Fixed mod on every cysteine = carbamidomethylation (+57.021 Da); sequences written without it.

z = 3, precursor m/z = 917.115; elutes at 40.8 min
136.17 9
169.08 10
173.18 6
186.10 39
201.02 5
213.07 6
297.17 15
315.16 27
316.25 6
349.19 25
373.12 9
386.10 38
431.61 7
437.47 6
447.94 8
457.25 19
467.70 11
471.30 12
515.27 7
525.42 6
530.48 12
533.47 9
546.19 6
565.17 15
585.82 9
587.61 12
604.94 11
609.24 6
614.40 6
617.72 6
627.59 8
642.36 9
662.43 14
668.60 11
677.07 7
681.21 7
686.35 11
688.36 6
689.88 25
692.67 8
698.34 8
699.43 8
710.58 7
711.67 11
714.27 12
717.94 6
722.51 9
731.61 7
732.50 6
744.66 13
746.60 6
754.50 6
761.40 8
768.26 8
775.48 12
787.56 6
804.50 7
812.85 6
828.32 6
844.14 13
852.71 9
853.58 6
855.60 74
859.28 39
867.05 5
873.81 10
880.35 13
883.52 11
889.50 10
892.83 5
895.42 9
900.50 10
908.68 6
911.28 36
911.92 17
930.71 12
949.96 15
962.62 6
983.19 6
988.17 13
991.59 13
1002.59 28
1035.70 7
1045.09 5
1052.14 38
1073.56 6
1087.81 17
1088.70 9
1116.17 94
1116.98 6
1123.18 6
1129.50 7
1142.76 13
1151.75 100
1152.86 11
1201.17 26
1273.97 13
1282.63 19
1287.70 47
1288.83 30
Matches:
1. GQYVAGAVSGRPVESYHTDLGSNAASR - 0.99
Modified residues: none | Formula: C116H181N37O41 | Monoisotopic mass: 2748.3216 Da | From protein: Glucose-6-phosphate 1-dehydrogenase (zwf, A0AAX3WGV1) | Protein positions: 288-314 | Protein's organism: Methylorubrum extorquens | Observed mass: 2748.323 Da
Matched peaks: 136.17 imm(Y), 169.08 b2-NH3, 186.10 b2, 349.19 b3, 662.43 y7, 686.35 b14^2+, 689.88 y13^2+, 746.60 b8, 754.50 y14^2+, 775.48 y8, 852.71 y16^2+, 855.60 y25^3+, 859.28 b26^3+, 880.35 b17^2+, 911.28 precursor-H2O^3+, 930.71 y17^2+ or b18^2+, 988.17 b19^2+, 991.59 y10, 1002.59 y19^2+, 1052.14 y20^2+, 1087.81 y21^2+, 1116.17 y22^2+, 1142.76 y23-H2O^2+, 1151.75 y23^2+, 1201.17 y24^2+, 1282.63 y25^2+

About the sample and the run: The sample material stems from Methylorubrum extorquens PA1. The sample: strain: PA1; material: bacterial cells. Proteins were digested with trypsin. The instrument was Orbitrap Fusion, and the fragmentation method was HCD. The fragment scans are low resolution (about ±0.5 m/z).